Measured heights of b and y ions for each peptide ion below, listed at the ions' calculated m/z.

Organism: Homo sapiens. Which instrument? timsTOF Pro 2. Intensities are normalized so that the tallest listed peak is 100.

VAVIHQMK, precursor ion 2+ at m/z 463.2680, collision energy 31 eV
278.153 | 55 = y2
406.212 | 85 = y3
520.324 | 46 = b5
543.271 | 86 = y4
648.383 | 41 = b6
656.355 | 95 = y5
755.423 | 38 = y6
826.460 | 100 = y7

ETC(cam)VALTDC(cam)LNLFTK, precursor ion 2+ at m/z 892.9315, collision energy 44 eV
395.229 | 24 = y3
490.197 | 24 = b4
561.234 | 24 = b5
674.318 | 38 = b6
735.440 | 46 = y6
775.365 | 14 = b7
890.392 | 40 = b8
895.471 | 100 = y7
1010.498 | 60 = y8
1111.545 | 30 = y9
1224.629 | 28 = y10
1295.666 | 17 = y11

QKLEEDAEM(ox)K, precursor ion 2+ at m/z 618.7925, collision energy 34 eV
257.161 | 100 = b2
294.148 | 86 = y2
370.245 | 40 = b3
423.191 | 54 = y3
494.228 | 52 = y4
499.287 | 54 = b4
609.255 | 54 = y5
738.297 | 45 = y6
867.340 | 80 = y7
943.437 | 35 = b8
980.424 | 36 = y8

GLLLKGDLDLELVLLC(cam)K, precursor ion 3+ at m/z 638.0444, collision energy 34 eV
533.312 | 41 = y4
584.335 | 100 = b11^2
632.380 | 44 = y5
745.464 | 38 = y6
871.510 | 85 = y15^2
874.507 | 59 = y7
925.535 | 56 = b9
928.052 | 10 = y16^2